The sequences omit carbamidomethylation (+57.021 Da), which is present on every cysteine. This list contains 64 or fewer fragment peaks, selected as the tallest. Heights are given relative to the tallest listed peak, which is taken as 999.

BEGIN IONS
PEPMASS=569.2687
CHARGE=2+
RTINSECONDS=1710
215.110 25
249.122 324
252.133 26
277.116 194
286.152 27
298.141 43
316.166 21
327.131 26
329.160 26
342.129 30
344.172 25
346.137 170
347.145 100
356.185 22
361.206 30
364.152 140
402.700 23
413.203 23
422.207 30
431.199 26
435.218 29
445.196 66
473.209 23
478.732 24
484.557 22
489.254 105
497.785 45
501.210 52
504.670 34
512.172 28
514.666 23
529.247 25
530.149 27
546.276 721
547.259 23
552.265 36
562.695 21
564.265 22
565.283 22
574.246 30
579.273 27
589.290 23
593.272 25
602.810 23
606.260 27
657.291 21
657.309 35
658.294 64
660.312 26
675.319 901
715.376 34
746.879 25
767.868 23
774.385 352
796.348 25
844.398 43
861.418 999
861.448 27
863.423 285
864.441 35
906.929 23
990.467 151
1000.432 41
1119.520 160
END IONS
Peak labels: 489.25 [y4] | 546.28 [y5] | 675.32 [y6] | 774.39 [y7] | 861.42 [y8] | 990.47 [y9] | 277.12 [b2] | 364.15 [b3] | 344.17 [y2-NH3] | 529.25 [y5-NH3] | 657.31 [y6-H2O] | 658.29 [y6-NH3] | 329.16 [y6-H2O 2+] | 844.40 [y8-NH3] | 422.21 [y8-H2O 2+] | 346.14 [b3-H2O] | 574.25 [b5-H2O] | 249.12 [a2]
Best match: FESVEGGAWR
P(correct): 99%
Other contenders: none
PTMs: none
Molecular formula: C51H72N14O16
Calculated mass: 1136.5251 Da
Error: -2.0 ppm
Bond coverage: 6 of 9
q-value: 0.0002
Protein: Anthranilate synthase component 1 (trpE, A0A0H3C9J6)
Taxon: Caulobacter vibrioides
Measured neutral mass: 1136.523 Da
Residues whose order the peaks leave open: G7-R10

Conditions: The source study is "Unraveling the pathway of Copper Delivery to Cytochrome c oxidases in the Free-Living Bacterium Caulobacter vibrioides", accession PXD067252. The sample originates from Caulobacter vibrioides NA1000. Digestion: trypsin. Measured on timsTOF Pro.